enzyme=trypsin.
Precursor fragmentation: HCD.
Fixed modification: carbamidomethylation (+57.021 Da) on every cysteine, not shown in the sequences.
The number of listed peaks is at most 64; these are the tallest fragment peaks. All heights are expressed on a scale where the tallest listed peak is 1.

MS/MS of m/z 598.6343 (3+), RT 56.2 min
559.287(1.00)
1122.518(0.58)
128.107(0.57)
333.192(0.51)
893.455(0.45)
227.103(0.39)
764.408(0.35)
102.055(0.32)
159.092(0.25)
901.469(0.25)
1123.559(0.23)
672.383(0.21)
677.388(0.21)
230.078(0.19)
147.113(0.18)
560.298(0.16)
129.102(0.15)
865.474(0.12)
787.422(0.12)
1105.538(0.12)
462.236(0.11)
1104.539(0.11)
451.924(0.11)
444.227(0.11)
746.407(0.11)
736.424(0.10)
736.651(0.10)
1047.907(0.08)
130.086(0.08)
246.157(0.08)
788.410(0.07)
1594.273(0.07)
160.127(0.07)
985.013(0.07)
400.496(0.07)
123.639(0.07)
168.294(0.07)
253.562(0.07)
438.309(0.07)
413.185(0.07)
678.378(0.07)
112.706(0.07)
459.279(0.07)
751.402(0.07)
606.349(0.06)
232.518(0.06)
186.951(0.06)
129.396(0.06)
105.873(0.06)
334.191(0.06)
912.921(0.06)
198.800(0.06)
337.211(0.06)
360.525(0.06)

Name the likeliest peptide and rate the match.
(ac)-LFRFASENDLPEWK, 0.99

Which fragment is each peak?
y1 147.113, y2 333.192, y3 462.236, y4 559.287, y5 672.383, b3 459.279, b4 606.349, b5 677.388, b6 764.408, b7 893.455, b9 1122.518, y1-H2O 129.102, y1-NH3 130.086, y3-H2O 444.227, b6-H2O 746.407, a1 128.107, int. PE 227.103, int. ND 230.078, int. PEW 413.185, immonium E 102.055, immonium W 159.092

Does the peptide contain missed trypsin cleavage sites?
1 missed: after R3.